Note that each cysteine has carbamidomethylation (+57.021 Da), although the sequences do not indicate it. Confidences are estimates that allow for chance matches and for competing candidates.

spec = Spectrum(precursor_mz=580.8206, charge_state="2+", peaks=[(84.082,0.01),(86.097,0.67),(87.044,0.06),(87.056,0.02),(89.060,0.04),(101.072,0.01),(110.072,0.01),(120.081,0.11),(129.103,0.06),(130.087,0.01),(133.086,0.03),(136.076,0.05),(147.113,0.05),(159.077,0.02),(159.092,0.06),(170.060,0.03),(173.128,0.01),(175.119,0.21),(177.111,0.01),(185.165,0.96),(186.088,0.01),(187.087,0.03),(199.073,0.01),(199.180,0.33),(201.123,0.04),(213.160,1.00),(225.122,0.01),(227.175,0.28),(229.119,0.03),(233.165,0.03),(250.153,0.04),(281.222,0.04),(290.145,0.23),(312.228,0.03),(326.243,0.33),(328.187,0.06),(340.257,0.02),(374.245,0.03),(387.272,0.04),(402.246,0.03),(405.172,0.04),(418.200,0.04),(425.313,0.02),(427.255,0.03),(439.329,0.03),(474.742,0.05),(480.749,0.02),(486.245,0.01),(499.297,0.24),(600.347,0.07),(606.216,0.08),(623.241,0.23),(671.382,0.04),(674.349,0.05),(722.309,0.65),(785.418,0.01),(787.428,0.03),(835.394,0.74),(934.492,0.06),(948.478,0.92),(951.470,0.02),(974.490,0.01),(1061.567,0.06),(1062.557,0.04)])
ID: VLLLVW(+31.99)DDR
Estimated probability: 45%
Runners-up: VILLVW(+31.99)DDR 45%
Measured neutral mass: 1159.627 Da
Marked peaks (first sequence): b2 at 213.160 | a2 at 185.165 | y7 at 948.478 | y6 at 835.394 | imm(L/I) at 86.097 | y5 at 722.309 | b3 at 326.243 | int. LL-CO at 199.180 | int. LL at 227.175 | y4 at 623.241 | y2 at 290.145 | y1 at 175.119 | y4-NH3 at 606.216 | imm(W) at 159.092 | y8 at 1061.567 | y7^2 at 474.742 | y3 at 405.172 | y6^2 at 418.200 | b4 at 439.329 | int. LLL at 340.257

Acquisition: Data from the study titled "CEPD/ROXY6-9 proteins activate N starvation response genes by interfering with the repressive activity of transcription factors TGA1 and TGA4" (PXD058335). Organism(s): Arabidopsis thaliana. The sample: strain: Col-0; material: root; treatment: biotin 150 µM, 1 h; extract: streptavidin pull-down of biotinylated proteins. Enzyme used for proteolysis: trypsin. Instrument used: Q Exactive HF. These are deconvoluted peaks, so an ion of higher charge, the precursor included, can appear at its 1+ m/z.